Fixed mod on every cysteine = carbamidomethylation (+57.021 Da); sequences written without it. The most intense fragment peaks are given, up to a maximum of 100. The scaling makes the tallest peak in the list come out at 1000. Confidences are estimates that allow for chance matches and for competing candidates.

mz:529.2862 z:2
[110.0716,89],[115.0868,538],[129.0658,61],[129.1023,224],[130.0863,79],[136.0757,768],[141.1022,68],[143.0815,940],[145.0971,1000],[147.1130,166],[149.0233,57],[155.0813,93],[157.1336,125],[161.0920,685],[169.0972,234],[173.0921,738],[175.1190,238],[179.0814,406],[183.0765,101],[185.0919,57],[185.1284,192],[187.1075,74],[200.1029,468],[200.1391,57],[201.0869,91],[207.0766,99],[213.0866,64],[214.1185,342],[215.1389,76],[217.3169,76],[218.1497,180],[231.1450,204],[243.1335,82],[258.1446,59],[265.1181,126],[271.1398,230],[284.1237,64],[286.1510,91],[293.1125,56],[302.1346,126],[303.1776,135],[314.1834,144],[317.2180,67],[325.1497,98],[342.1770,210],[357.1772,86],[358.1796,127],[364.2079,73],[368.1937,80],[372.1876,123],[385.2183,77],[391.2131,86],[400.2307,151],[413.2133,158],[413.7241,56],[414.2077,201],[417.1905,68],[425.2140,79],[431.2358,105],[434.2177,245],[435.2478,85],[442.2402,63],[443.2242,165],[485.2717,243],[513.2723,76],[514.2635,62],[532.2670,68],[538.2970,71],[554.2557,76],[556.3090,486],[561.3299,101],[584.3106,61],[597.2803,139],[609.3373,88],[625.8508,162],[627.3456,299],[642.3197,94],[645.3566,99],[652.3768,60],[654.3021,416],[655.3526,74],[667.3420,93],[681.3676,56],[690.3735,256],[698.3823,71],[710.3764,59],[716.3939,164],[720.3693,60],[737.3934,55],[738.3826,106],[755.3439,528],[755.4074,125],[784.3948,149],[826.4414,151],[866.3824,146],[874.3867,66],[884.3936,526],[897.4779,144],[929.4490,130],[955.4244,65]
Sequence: AAAQAK[GG]ELAA
Conf.: almost certain
Molecular formula: C44H76N14O16; Calculated mass: 1056.5564 Da; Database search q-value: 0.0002; Protein match: ATP synthase subunit beta (A0A0F7ST58); Protein positions: 530-539; Species: Phaffia rhodozyma; Residues the ladder does not order: none
Peak annotations:
161.0920: y2
645.3566: y5
716.3939: y6
143.0815: b2
214.1185: b3
342.1770: b4
413.2133: b5
655.3526: b6
784.3948: b7
897.4779: b8
627.3456: y5-H2O
698.3823: y6-H2O
826.4414: y7-H2O
413.7241: y7-H2O^2
325.1497: b4-NH3
115.0868: a2
314.1834: a4
385.2183: a5
271.1398: internal AAQ
425.2140: internal AK[GG]E-H2O
442.2402: internal QAK[GG]
443.2242: internal AK[GG]E
485.2717: internal K[GG]EL
556.3090: internal AK[GG]EL
Probable co-eluting peptide: TAETGYMQR (2+), giving b2 173.0921, y1 175.1190, b3 302.1346, y2 303.1776, y3 434.2177, y4 597.2803, y5 654.3021, y7 884.3936, y8 955.4244

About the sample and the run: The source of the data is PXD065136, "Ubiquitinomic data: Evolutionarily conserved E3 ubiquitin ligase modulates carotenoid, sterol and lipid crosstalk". The sample was sourced from Phaffia rhodozyma. Sample conditions: strain: CBS 6938; genotype: wild type; material: cells; time: 12 h culture; extract: K-ε-GG ubiquitin remnant peptide enrichment. Proteins were cut into peptides with trypsin. Mass spectrometer: Q Exactive HF-X. Fragmentation method: HCD.